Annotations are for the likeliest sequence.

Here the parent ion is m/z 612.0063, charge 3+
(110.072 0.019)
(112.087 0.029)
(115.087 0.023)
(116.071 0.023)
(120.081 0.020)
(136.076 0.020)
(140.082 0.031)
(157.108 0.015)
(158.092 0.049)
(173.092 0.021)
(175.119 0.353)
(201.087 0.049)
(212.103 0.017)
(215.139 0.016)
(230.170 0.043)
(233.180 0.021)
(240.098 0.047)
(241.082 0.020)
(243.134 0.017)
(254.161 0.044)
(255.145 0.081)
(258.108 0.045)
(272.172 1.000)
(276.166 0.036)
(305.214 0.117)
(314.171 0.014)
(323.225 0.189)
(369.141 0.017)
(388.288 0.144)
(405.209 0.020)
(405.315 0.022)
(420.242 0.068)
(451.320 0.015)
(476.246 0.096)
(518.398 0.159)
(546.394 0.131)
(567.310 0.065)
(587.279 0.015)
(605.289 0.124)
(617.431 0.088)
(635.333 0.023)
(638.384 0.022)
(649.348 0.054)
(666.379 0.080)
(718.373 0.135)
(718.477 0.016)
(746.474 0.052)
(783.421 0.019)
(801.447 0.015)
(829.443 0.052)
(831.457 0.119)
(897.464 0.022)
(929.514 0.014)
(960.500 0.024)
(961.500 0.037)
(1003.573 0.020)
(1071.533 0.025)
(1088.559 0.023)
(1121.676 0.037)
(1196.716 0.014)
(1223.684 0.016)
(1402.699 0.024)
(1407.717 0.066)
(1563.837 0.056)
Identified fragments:
112.087: R-17 immonium
157.108: y1-18
158.092: y1-17
175.119: y1
305.214: intact tag
314.171: int. LAE
405.209: y3
405.315: a1
476.246: y4
518.398: a2
546.394: b2
587.279: y5-18
605.289: y5
617.431: b3
718.373: y6
718.477: a4
746.474: b4
831.457: y7
960.500: y8
1003.573: b6
1071.533: y9-17
1088.559: y9
Leading candidate: K[+304.2071]LAEQELLEATER
ID confidence: 80%
Alternative assignments: [+304.2071]-KLAEQELLEATER (10%)
From protein: Myosin heavy chain, cardiac muscle isoform isoform X3 (LOC103050634, A0A9F2QWV4); Protein's organism: Python bivittatus; Observed mass: 1832.997 Da

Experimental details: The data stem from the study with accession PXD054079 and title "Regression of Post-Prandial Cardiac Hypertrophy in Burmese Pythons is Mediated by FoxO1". Biological source: Python bivittatus. Digestion of the proteins employed trypsin. Data acquired on Q Exactive HF-X. Fragment peaks have been charge-reduced to 1+ wherever their charge could be determined.